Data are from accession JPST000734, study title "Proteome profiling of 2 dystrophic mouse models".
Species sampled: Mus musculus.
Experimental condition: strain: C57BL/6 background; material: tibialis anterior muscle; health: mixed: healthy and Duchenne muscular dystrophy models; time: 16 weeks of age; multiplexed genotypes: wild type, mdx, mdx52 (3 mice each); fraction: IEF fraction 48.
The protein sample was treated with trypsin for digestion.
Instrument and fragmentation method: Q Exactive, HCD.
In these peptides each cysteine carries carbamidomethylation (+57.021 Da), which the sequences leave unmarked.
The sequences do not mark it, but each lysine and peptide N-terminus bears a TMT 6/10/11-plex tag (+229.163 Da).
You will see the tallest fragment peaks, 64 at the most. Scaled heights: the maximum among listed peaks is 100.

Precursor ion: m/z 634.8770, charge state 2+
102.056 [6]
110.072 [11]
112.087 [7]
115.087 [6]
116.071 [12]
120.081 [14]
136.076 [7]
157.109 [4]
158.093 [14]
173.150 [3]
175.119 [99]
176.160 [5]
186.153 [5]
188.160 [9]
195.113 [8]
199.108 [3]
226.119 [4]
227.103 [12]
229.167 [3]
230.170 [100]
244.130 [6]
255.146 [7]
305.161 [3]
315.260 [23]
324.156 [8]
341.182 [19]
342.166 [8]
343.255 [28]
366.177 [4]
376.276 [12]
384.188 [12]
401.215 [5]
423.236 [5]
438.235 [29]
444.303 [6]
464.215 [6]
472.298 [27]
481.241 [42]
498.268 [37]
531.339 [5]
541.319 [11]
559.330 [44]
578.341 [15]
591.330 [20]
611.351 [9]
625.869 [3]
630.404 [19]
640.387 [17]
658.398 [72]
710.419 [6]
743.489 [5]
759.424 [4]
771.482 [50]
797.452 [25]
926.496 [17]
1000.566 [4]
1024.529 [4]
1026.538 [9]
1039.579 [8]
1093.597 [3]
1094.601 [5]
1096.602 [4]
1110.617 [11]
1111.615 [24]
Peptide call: LESVLPPER
P(correct): 99%
Modified residues: only the fixed ones
Elemental formula: C54[13C]4H98N13[15N]O17
Intensity explained: 71%
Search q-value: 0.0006
Species: Mus musculus
Measured neutral mass: 1267.739 Da
Residues whose order the peaks leave open: P7-E8
Interpreted peaks: immonium E = 102.056, immonium R-NH3 = 112.087, y1-H2O = 157.109, y1-NH3 = 158.093, y1 = 175.119, int PP = 195.113, int PE-CO = 199.108, int PE = 227.103, intact tag = 230.170, a1 = 315.260, int PPE = 324.156, b1 = 343.255, y3-NH3 = 384.188, y3 = 401.215, a2 = 444.303, b2 = 472.298, y4-NH3 = 481.241, y4 = 498.268, a3 = 531.339, b3-H2O = 541.319, b3 = 559.330, y5 = 611.351, parent-H2O^2+ = 625.869, a4 = 630.404, b4-H2O = 640.387, b4 = 658.398, y6 = 710.419, a5 = 743.489, b5 = 771.482, y7 = 797.452, y8 = 926.496